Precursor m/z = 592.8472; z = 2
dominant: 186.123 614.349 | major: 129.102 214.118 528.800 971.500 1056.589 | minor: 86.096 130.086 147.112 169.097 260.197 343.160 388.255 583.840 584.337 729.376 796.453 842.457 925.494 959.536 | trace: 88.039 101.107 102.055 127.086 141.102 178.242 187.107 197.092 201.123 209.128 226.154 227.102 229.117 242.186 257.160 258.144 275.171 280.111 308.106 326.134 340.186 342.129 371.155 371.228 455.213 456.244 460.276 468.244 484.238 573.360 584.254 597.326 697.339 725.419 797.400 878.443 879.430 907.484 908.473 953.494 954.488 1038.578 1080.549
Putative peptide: KPGSEILAELK, probability 0.99
Mods: none | Calculated mass: 1183.6812 Da | Matched intensity: 42% | Measured neutral mass: 1183.680 Da | Order taken from the database: G3-I6
Fragment matches:
imm(L/I)	86.096
a1	101.107
imm(E)	102.055
y1-H2O	129.102
y1-NH3	130.086
y1	147.112
b2-NH3	209.128
b2	226.154
y2-H2O	242.186
y2	260.197
internal PGSE	371.155
y3-H2O	371.228
y4	460.276
internal PGSEI	484.238
y10++	528.800
y5	573.360
precursor-H2O++	583.840
precursor-NH3++	584.337
internal PGSEIL	597.326
b7	725.419
b8	796.453
b9-H2O	907.484
b9-NH3	908.473
b9	925.494
y9	959.536
b10	1038.578
y10	1056.589

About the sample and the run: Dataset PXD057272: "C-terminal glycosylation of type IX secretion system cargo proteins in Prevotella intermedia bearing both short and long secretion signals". The sample was taken from Prevotella intermedia ATCC 25611 = DSM 20706. Sample details: strain: ATCC 25611; medium: brain-heart infusion and tryptic soy broth with hemin, vitamin K and cysteine; time: 24 h growth. Proteolysis: trypsin. The experiment used Orbitrap Fusion Lumos as its mass spectrometer.